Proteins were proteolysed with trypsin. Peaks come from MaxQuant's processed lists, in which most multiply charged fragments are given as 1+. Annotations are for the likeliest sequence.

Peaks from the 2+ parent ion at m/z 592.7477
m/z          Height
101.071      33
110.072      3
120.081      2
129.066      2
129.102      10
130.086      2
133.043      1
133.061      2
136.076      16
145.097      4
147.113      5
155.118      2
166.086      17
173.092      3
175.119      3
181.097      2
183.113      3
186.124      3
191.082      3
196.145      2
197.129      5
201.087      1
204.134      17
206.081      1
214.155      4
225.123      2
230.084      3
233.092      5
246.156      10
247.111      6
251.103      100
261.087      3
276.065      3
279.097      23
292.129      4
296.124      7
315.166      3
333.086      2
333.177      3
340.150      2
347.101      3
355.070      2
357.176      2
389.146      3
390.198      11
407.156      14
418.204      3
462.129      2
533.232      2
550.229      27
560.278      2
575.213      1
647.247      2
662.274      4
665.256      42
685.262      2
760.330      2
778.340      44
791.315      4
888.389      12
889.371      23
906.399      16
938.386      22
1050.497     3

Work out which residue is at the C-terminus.
Lysine [K].

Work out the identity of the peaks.
y1 at 147.11 | y2 at 204.13 | y3 at 333.18 | y4 at 390.20 | y5 at 550.23 | y6 at 665.26 | y7 at 778.34 | y8 at 906.40 | b2 at 279.10 | b3 at 407.16 | y1-H2O at 129.10 | y1-NH3 at 130.09 | y2-H2O at 186.12 | y3-H2O at 315.17 | y6-H2O at 647.25 | y7-H2O at 760.33 | y8-H2O at 888.39 | y8-NH3 at 889.37 | b2-H2O at 261.09 | b3-H2O at 389.15 | a2 at 251.10 | DC(+57.02) internal at 276.07 | YQ internal at 292.13 | DC(+57.02)G internal at 333.09 | C(+57.02)GE internal at 347.10 | QID internal at 357.18 | DC(+57.02)GE internal at 462.13 | Imm-Q at 101.07 | Imm-C(cam) at 133.04 | Imm-Y at 136.08

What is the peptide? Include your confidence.
DYQIDC(+57.02)GEGK
Probability: 99%

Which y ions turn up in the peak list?
y1, y2, y3, y4, y5, y6, y7 and y8.

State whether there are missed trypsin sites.
None.

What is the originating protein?
Poly(U)-specific endoribonuclease-B (LOC104225777, A0A1U7WBC2, Nicotiana sylvestris), residues 183 to 192 (other genes whose proteins hold it: 2).

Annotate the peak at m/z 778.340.
The annotation at m/z 778.340 is y7, which stands for the last 7 residues (IDCGEGK), charge 1+.